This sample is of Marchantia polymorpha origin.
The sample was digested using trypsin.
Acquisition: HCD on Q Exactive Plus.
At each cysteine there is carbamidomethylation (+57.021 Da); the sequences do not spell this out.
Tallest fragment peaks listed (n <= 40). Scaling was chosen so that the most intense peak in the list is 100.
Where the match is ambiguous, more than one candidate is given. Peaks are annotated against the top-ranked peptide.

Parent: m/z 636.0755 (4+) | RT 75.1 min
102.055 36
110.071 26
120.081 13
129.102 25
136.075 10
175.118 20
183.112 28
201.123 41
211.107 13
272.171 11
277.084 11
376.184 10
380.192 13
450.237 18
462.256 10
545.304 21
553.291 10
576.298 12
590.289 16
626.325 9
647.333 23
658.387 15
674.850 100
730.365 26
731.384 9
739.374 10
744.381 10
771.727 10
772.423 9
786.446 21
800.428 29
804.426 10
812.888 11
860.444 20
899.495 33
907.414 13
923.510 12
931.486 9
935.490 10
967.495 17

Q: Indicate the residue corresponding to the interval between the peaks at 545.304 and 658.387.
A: Gap: 113.083 | Match: leucine or isoleucine (L/I) | Residue mass: 113.084

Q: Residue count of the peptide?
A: The peptide is 22 residues long.

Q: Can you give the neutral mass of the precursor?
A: That works out to 2540.273 Da: (m/z − 1.00728) × 4.

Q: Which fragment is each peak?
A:
- a1, 102.055
- immonium H, 110.071
- y1, 175.118
- a2, 201.123
- b2-H2O, 211.107
- internal M[+15.9949]E, 277.084
- internal ELH, 380.192
- y12+++, 450.237
- y8++, 462.256
- y5, 545.304
- y10-NH3++, 553.291
- b5-H2O, 590.289
- y11++, 626.325
- y6, 658.387
- y12++, 674.850
- y13-H2O++, 730.365
- y13++, 739.374
- y20+++, 771.727
- y7, 786.446
- b7-H2O, 800.428
- y14++, 812.888
- b8-H2O, 899.495
- y8, 923.510
- y17-CH4SO++, 935.490
- y17++, 967.495

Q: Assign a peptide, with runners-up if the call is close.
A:
  EVELHPLVM[+15.9949]EPEQAHQLGEAIR (firm, 99%)

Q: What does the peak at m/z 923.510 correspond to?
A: Assignment for m/z 923.510: y8, i.e. the last 8 residues (HQLGEAIR), charge 1+.